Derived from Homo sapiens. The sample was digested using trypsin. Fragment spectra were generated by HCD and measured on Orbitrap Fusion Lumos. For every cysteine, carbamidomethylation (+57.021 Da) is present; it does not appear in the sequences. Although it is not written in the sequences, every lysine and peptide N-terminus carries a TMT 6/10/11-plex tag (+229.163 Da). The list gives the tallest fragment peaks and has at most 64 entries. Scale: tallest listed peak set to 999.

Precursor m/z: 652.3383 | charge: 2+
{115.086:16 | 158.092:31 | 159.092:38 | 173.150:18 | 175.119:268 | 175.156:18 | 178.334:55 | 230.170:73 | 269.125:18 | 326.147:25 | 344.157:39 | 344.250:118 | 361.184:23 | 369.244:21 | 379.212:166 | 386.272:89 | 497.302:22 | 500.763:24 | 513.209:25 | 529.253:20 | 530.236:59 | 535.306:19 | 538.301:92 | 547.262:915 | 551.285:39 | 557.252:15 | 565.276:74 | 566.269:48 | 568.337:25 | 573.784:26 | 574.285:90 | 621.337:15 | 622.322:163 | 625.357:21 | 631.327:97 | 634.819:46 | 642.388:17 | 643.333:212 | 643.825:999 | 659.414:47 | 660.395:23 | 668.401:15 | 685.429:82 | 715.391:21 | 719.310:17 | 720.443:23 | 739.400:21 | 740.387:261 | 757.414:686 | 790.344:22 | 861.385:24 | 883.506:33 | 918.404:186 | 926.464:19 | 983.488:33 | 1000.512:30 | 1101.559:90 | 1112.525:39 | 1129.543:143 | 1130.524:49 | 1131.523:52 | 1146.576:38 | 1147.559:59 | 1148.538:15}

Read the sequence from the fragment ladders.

Given a precursor m/z of 652.3383 and a charge of 2+, the neutral mass equals 1302.662 Da.

y ladder from the C-terminus, baseline water + proton = 19.018:
y1 175.119: +156.101 = R
y? 361.184: +186.065 = a gap consistent with W, or A + D, or E + G
y? 547.262: +186.078 = W
y? 719.310: +172.048 = a gap consistent with D + G
y? 790.344: +71.034 = A
y? 861.385: +71.041 = A
y? 918.404: +57.019 = G
From the end of the y ladder to the whole peptide (MH+): 385.27 = R with the terminal +229.16

b ladder, read from the N-terminal end, beginning with a proton (1.007):
b1 386.272: +385.265 = R with the terminal +229.16
b? 642.388: +256.116 = a mass that would fit Q + Q
b? 757.414: +115.026 = D
b? 1000.512: +243.098 = a gap consistent with D + Q, or E + N, or G + W
b? 1129.543: +129.031 = E
Last b ion to MH+ minus water: 156.12 = R

Between the cleavages of b 642.388 and y 719.310, by the precursor mass: 57.02 = G
Between the cleavages of b 1000.512 and y 361.184, by the precursor mass: 57.02 = G

RGAAGDWGER is the matched peptide, and its calculated mass is 1302.663 Da.

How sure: near certain
Annotated peaks: 175.119 [y1 +R]; 361.184 [y3 +GE]; 547.262 [y4 +W]; 719.310 [y6 +GD]; 790.344 [y7 +A]; 861.385 [y8 +A]; 918.404 [y9 +G]; 386.272 [b1 +R]; 642.388 [b5]; 757.414 [b6 +D]; 379.212 [b6++]; 1000.512 [b8 +WG]; 500.763 [b8++]; 1129.543 [b9 +E]; 565.276 [b9++]; 158.092 [y1-NH3]; 344.157 [y3-NH3]; 529.253 [y4-H2O]; 530.236 [y4-NH3]; 497.302 [b3-NH3]; 568.337 [b4-NH3]; 625.357 [b5-NH3]; 739.400 [b6-H2O]; 740.387 [b6-NH3]; 926.464 [b7-NH3]; 983.488 [b8-NH3]; 1112.525 [b9-NH3]; 1101.559 [a9]; 643.333 [precursor-H2O++]; 643.825 [precursor-NH3++]; 159.092 [W immonium]; 230.170 [tag ion]